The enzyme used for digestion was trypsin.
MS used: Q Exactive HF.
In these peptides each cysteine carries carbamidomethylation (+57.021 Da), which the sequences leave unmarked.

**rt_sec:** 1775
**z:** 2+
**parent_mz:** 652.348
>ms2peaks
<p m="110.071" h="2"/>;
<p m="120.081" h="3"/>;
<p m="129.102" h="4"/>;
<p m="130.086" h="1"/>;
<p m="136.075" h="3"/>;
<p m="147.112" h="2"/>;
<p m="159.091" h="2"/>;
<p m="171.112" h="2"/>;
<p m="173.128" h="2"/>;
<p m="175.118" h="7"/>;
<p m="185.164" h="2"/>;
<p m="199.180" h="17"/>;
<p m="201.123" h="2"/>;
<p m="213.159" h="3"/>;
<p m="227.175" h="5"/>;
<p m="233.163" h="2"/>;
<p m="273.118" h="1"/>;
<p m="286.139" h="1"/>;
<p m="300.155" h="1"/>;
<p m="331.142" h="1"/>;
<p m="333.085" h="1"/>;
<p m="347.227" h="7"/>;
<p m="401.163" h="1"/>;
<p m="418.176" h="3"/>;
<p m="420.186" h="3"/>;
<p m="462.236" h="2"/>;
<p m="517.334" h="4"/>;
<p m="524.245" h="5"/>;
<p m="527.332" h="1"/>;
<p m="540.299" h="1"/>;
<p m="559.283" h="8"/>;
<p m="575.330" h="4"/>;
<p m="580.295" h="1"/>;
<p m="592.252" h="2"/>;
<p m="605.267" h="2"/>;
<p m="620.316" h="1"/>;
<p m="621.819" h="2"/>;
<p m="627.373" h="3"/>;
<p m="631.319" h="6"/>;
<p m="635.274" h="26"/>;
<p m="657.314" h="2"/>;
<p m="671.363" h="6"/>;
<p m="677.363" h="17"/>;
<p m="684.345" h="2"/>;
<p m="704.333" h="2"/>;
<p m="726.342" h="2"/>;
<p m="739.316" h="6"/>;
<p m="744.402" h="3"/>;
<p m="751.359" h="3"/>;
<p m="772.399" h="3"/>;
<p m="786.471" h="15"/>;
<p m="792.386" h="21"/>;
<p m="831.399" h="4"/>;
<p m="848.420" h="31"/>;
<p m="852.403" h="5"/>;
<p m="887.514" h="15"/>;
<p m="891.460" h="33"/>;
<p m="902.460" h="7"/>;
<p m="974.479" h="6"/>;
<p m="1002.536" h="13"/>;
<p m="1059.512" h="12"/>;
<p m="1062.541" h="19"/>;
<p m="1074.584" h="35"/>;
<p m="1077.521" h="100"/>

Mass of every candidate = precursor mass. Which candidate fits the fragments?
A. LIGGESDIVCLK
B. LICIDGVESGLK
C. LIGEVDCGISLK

C, that is, LIGEVDCGISLK. b and y ions matched in the spectrum: 3 for A, 3 for B and 8 for C.

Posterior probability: 99%
Explained peaks:
y1-H2O	129.102
y1-NH3	130.086
y1	147.112
int IG	171.112
int IS-CO	173.128
a2	199.180
int IS	201.123
b2	227.175
int GEV	286.139
int IGE	300.155
int CGI	331.142
int DCG	333.085
y3	347.227
int GEVD	401.163
int CGIS	418.176
y5	517.334
y6	677.363
y7	792.386
y8	891.460
y10-H2O	1059.512
y10	1077.521